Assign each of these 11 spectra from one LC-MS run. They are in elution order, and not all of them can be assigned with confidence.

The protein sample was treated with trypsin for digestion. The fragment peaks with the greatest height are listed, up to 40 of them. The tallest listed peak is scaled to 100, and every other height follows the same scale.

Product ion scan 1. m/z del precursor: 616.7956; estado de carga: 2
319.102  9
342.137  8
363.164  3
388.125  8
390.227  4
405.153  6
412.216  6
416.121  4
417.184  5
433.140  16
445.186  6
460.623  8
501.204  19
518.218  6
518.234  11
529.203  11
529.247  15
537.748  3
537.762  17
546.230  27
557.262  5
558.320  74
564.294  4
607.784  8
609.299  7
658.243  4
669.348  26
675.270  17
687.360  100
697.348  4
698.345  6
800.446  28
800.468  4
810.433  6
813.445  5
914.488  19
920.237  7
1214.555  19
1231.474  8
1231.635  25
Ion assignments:
- y7, 687.360
- y8, 800.446
- b5, 546.230
- y7-H2O, 669.348
- y9, 914.488
- b5-NH3, 529.203
- a5, 518.234
- b3, 319.102
- precursor-H2O++, 607.784
- int(GC[Carbamidomethyl]NI), 445.186
- b4-NH3, 416.121
Candidate sequences:
1) TGC[Carbamidomethyl]NIQPATVAT - tentative, 60%
2) TGC[Carbamidomethyl]NIPQATVAT - doubtful, 5%
3) anything else - doubtful, 35%

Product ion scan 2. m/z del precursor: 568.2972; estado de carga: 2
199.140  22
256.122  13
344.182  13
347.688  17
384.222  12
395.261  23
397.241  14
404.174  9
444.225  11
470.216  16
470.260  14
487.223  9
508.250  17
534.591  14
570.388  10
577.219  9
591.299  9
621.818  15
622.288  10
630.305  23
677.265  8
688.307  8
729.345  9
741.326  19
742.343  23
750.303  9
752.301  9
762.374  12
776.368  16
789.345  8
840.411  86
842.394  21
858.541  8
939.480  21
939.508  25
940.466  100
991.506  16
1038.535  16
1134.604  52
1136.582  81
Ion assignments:
- y7, 840.411
- b4, 395.261
- y8, 939.480
- y9, 1038.535
- y5-H2O, 622.288
Candidate sequences:
1) PVVVTTDNYK - leaning, 80%
2) anything else - doubtful, 20%

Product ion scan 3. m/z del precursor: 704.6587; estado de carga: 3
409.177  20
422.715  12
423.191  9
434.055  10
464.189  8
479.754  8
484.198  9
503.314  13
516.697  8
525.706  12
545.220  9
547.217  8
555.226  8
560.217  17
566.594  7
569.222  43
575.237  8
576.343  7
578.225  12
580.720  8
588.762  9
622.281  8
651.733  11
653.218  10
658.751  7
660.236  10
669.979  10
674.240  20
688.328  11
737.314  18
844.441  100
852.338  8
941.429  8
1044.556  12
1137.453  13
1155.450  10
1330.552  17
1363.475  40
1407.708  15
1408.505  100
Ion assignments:
- y7, 844.441
- b11-H2O++, 569.222
- b4, 409.177
- b7, 737.314
- b11-H2O, 1137.453
- y4, 503.314
- b11++, 578.225
- b10-H2O++, 525.706
- y7++, 422.715
- y9, 1044.556
- y12++, 688.328
- b11, 1155.450
- b9++, 484.198
- b8, 852.338
Candidate sequences:
1) GHDVQEADDTSIPEDVKEK - fairly confident, 90%

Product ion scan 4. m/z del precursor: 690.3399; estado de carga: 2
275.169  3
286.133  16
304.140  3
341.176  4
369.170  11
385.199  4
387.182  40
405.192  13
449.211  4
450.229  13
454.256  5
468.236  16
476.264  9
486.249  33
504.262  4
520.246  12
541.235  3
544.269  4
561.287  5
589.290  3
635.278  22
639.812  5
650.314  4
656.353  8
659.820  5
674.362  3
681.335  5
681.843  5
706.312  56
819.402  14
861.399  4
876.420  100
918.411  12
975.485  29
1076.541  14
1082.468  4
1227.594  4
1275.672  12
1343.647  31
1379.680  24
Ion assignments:
- y8, 876.420
- y6, 706.312
- b4-H2O, 387.182
- b5-H2O, 486.249
- y9, 975.485
- precursor, 1379.680
- y5, 635.278
- b3-H2O, 286.133
- y7, 819.402
- y10, 1076.541
- b4, 405.192
- y4, 520.246
- b7-H2O, 656.353
- b6, 561.287
- precursor-NH3++, 681.843
- precursor-H2O++, 681.335
- y12++, 639.812
- b5, 504.262
- y2, 275.169
- y11++, 589.290
- b7, 674.362
Candidate sequences:
1) TTTTVGLADGM[Carbamidomethyl]QK - leaning, 70%
2) anything else - doubtful, 30%

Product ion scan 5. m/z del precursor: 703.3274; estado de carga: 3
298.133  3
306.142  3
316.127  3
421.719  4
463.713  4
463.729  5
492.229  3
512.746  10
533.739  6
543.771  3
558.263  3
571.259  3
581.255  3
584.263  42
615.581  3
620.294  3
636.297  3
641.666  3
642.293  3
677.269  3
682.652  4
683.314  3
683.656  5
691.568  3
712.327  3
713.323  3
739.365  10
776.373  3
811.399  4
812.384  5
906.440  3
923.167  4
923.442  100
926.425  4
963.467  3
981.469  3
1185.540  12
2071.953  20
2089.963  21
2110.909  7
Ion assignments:
- y9, 923.442
- b11-H2O++, 584.263
- b11, 1185.540
- y10++, 512.746
- y7, 739.365
- b10-H2O++, 533.739
- b7, 811.399
- b8++, 463.713
- b8, 926.425
- b3, 306.142
- b6, 712.327
- b9++, 492.229
Candidate sequences:
1) SAFKDYVDGTTPSGTAAYEK - fairly confident, 90%

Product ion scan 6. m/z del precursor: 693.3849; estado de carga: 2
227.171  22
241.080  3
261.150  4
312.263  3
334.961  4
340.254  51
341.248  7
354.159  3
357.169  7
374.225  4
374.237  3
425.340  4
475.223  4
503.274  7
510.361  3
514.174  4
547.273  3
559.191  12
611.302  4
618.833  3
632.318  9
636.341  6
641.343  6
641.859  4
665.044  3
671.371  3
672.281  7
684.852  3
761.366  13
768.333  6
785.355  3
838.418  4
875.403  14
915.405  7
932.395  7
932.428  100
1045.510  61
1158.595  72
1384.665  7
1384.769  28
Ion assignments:
- y8, 932.428
- y10, 1158.595
- y9, 1045.510
- b3, 340.254
- b2, 227.171
- y7, 875.403
- y6, 761.366
- y5, 632.318
- y4, 503.274
- y8-NH3, 915.405
- y11++, 636.341
- y2, 261.150
- y3, 374.237
- b5, 510.361
- a3, 312.263
Candidate sequences:
1) IILIGNEEEINK picked at isotope +1 - confident, 99%

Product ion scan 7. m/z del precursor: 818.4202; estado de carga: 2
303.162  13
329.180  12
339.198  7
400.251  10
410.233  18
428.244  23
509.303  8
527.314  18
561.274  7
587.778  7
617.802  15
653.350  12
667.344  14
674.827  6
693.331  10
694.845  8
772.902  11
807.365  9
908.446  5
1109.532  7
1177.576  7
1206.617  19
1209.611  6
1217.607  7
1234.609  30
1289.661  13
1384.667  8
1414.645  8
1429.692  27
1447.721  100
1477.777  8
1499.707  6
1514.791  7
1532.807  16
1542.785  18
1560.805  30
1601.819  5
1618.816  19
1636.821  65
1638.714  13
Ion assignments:
- b15, 1447.721
- b16, 1560.805
- b13, 1234.609
- b15-H2O, 1429.692
- b5, 428.244
- a13, 1206.617
- b5-H2O, 410.233
- b16-H2O, 1542.785
- b6, 527.314
- a16, 1532.807
- b13++, 617.802
- b14++, 667.344
- y3, 303.162
- y13-H2O, 1289.661
- b4, 329.180
- a5, 400.251
- b6-H2O, 509.303
- y15, 1477.777
- y11, 1109.532
- b13-NH3, 1217.607
- b12++, 561.274
Candidate sequences:
1) ASIGVVGNGDHNLVNIG - confident, 99%

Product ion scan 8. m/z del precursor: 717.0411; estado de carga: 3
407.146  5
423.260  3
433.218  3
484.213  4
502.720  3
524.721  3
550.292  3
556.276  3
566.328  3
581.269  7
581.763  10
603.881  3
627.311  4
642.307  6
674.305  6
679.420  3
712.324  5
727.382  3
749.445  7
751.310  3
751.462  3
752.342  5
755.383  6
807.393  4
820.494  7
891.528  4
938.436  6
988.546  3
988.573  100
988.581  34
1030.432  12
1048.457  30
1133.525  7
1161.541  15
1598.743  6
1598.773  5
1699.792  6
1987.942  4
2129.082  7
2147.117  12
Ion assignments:
- y9, 988.581
- b9, 1048.457
- b10, 1161.541
- b10++, 581.269
- y7, 820.494
- y8, 891.528
- b15++, 807.393
- y3, 423.260
- int(PAANVL), 566.328
Candidate sequences:
1) DYQKPEETGLPAANVLIYK - fairly confident, 90%

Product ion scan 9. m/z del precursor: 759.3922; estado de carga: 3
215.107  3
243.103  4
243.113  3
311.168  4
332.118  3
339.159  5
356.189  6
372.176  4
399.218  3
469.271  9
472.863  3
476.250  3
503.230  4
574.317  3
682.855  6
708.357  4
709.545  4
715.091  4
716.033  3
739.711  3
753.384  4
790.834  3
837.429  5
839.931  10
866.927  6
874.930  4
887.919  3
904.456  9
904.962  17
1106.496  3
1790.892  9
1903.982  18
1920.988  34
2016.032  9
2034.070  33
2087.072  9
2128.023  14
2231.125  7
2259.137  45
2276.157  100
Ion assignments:
- precursor, 2276.157
- y17, 1920.988
- y18, 2034.070
- y17-NH3, 1903.982
- y16++ iso1, 904.962
- y15++, 839.931
- b4, 469.271
- y18-H2O, 2016.032
- y19-H2O, 2087.072
- y16++, 904.456
- y16-NH3, 1790.892
- y12++, 682.855
- b3, 356.189
- y6, 708.357
- precursor-H2O+++, 753.384
- b2, 243.113
Candidate sequences:
1) [Carbamidomethyl]-NALLENVTLDKDGKIDFADK - doubtful, 35%
2) anything else - leaning, 65%

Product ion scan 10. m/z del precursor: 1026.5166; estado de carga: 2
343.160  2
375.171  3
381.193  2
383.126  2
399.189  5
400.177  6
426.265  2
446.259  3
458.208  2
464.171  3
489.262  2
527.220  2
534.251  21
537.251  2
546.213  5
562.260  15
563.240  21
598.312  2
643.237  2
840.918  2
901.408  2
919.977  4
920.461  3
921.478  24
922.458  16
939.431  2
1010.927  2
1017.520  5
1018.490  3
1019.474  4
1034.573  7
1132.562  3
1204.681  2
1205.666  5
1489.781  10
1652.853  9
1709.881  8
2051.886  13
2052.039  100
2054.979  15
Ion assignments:
- precursor, 2052.039
- y8, 921.478
- b5, 563.240
- y14, 1489.781
- y15, 1652.853
- y16, 1709.881
- y9, 1034.573
- b4, 400.177
- b5-NH3, 546.213
- precursor-H2O++, 1017.520
- y17++, 919.977
- b10, 1018.490
- b3, 343.160
- b9-H2O, 901.408
- y11, 1204.681
Candidate sequences:
1) NVQ[Deamidated]GYPSTAVLPYSQALSR - leaning, 80%
2) N[Deamidated]VQGYPSTAVLPYSQALSR - doubtful, 10%

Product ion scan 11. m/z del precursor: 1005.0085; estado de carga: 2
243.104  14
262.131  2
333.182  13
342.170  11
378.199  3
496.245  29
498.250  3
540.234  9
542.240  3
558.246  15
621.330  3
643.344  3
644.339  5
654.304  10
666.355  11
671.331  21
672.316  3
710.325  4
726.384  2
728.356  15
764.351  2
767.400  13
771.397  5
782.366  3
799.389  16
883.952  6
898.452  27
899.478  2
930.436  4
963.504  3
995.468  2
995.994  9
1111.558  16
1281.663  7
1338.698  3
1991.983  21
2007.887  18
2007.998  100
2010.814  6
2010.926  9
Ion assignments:
- y4, 496.245
- b9, 898.452
- b6, 671.331
- b8, 799.389
- b11, 1111.558
- b5, 558.246
- b7, 728.356
- b2, 243.104
- y7, 767.400
- y3, 333.182
- y6, 666.355
- b3, 342.170
- b6-NH3, 654.304
- b5-H2O, 540.234
- precursor-H2O++, 995.994
- y12, 1281.663
- y17++, 883.952
- a8, 771.397
- int(IYT), 378.199
- b8-NH3, 782.366
- y13, 1338.698
- y14++, 726.384
- b10-NH3, 995.468
Candidate sequences:
1) [Carbamidomethyl]-GQVSELGAVNVMTGIYTGR - leaning, 70%
2) anything else - doubtful, 30%